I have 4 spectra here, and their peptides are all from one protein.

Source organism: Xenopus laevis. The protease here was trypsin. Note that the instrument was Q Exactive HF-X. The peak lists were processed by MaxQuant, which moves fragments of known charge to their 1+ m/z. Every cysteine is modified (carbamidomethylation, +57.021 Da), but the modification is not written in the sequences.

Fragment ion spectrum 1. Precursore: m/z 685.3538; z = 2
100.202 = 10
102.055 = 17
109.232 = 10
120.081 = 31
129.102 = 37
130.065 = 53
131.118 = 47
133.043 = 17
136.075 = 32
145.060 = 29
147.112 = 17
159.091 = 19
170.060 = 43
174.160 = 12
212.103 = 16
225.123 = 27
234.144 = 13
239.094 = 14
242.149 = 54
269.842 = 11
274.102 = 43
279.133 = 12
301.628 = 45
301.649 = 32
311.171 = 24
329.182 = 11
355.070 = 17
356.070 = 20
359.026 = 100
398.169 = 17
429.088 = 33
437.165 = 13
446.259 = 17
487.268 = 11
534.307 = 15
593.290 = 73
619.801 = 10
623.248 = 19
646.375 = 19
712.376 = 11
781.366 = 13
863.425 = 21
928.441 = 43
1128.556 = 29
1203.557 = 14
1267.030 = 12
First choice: LQSLFSTPDFSK - confident
Explained peaks:
y5	593.29
b2	242.15
y8	928.44
y1-18	129.10
immonium F	120.08
y10	1128.56
b2-17	225.12
b3-18	311.17
y1	147.11
y2	234.14
y7	781.37
b3	329.18
y11-18(2+)	619.80

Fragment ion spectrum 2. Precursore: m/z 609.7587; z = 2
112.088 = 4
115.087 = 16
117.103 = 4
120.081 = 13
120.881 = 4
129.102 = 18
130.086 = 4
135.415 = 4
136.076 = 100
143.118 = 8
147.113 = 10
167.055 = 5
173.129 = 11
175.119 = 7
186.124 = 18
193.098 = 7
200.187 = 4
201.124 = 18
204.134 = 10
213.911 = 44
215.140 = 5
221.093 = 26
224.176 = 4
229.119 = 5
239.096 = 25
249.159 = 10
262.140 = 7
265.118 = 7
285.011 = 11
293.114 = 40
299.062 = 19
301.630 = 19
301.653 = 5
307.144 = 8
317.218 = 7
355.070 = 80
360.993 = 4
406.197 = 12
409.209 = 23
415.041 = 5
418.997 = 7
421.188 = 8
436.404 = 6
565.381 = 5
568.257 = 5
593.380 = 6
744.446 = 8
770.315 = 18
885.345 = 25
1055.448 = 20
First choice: YGLDSDFNCK - confident
Explained peaks:
immonium Y	136.08
b2	221.09
y7	885.35
y9	1055.45
y1-18	129.10
y6	770.32
immonium F	120.08
y1	147.11
y2	307.14
y3	421.19
a2	193.10
y4	568.26
y1-17	130.09

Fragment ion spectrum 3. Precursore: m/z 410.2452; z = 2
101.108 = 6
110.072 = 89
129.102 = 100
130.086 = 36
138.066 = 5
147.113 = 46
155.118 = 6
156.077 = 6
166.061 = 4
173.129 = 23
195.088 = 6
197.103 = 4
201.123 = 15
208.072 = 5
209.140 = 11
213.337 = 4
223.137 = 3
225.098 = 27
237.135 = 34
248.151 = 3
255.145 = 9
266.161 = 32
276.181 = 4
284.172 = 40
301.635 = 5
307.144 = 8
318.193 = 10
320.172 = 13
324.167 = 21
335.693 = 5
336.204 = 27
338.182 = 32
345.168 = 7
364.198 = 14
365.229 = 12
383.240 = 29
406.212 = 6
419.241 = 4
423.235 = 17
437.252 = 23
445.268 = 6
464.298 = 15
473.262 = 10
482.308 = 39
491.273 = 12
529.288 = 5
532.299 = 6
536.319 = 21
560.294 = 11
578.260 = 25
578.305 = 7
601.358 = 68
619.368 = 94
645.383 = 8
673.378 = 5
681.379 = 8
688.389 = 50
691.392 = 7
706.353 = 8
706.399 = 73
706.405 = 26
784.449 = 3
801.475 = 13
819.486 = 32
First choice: LSHVVHK - confident
Explained peaks:
y1-18	129.10
y5	619.37
immonium H	110.07
y6	706.40
y6-18	688.39
y1	147.11
y2	284.17
y4	482.31
y1-17	130.09
int. HV	237.14
b3	338.18
prec	819.49
y2-18	266.16
y3	383.24
int. SH	225.10
int. HVV	336.20
b4	437.25
a2	173.13
int. SHV	324.17
b5	536.32
int. SHVV	423.24
y4-18	464.30
b2	201.12
b3-18	320.17
y3-18	365.23
int. HV-28	209.14
int. HVVH	473.26
a6	645.38
immonium K	101.11
b6	673.38
int. SH-28	197.10
b4-18	419.24

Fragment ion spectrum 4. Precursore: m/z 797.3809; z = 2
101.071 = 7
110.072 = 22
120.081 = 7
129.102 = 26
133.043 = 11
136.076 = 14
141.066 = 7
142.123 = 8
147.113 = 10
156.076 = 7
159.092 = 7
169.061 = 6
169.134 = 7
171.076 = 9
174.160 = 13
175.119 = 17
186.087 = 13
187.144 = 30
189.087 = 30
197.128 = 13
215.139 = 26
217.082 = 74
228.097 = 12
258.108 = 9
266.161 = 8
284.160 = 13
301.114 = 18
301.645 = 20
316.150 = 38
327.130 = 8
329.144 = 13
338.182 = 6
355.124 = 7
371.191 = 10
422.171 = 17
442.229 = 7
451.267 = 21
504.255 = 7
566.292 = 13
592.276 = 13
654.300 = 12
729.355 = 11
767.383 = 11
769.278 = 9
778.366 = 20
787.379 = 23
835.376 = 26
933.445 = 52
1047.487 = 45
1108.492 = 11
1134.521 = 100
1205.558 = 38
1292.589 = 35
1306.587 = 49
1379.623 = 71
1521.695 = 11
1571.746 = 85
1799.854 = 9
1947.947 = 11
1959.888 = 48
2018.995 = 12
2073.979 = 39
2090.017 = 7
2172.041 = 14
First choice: LTSSASNFGYDLYR - confident
Explained peaks:
y9	1134.52
y12	1379.62
y7	933.45
y8	1047.49
y10	1205.56
y11	1292.59
a2	187.14
b2	215.14
y3	451.27
y1	175.12
immonium Y	136.08
b2-18	197.13
b3-18	284.16
y4	566.29
y5	729.36
b4-18	371.19
immonium F	120.08
b5-18	442.23
y2	338.18

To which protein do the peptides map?
MGC82984 protein (serpinf1.L, Q6GN71).

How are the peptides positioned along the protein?
LTSSASNFGYDLYR (44-57), YGLDSDFNCK (243-252), LQSLFSTPDFSK (324-335), LSHVVHK (343-349).

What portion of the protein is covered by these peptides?
11%, that is 43 of 409 residues.